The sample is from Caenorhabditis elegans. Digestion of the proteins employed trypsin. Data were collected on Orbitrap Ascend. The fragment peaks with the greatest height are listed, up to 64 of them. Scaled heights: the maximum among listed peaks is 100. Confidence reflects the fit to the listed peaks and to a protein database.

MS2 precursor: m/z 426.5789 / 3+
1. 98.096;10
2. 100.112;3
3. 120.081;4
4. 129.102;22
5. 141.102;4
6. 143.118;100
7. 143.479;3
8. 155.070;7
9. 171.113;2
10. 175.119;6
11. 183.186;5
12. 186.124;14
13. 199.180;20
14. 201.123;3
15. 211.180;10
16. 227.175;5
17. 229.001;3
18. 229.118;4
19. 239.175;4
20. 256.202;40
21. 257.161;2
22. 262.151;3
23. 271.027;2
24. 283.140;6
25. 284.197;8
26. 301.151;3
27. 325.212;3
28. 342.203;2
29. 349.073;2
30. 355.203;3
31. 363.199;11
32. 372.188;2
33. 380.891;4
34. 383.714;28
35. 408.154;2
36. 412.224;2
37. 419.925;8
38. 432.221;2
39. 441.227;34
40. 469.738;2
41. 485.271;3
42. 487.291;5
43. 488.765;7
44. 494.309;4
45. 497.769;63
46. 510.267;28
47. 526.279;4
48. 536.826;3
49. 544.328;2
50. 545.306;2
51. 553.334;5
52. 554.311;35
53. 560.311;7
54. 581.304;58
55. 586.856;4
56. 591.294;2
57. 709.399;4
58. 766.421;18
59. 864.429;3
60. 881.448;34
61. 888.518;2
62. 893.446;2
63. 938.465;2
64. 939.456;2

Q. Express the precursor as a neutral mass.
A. Neutral mass = 3 × (m/z − 1.00728) = 1276.715 Da.

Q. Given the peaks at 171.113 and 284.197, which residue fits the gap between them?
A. The distance between the peaks is 113.084, which fits the residue mass of leucine or isoleucine (L/I), 113.084.

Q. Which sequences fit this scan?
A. [+57.0215]-ILIDGKAFTSR
Estimated probability: 85%

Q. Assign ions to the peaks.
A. 120.081 = immonium F, 143.118 = a1, 171.113 = b1, 175.119 = y1, 186.124 = internal GK, 199.180 = internal LI-CO, 201.123 = internal ID-CO, 227.175 = internal LI, 229.118 = internal ID, 256.202 = a2, 257.161 = internal GKA, 262.151 = y2, 284.197 = b2, 301.151 = internal DGK, 342.203 = internal LID, 355.203 = y6++, 363.199 = y3, 372.188 = internal DGKA, 383.714 = y7++, 432.221 = y8-H2O++, 441.227 = y8++, 488.765 = y9-H2O++, 497.769 = y9++, 510.267 = y4, 545.306 = y10-H2O++, 554.311 = y10++, 581.304 = y5, 709.399 = y6, 766.421 = y7, 864.429 = y8-NH3, 881.448 = y8

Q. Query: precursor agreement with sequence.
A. That is an error of +0.7 ppm, since the calculated m/z is 426.5786.

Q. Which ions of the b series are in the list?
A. b1 and b2.

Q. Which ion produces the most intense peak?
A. The ion observed at m/z 143.118 is a1. It represents the first residue (I), charge 1+, minus CO.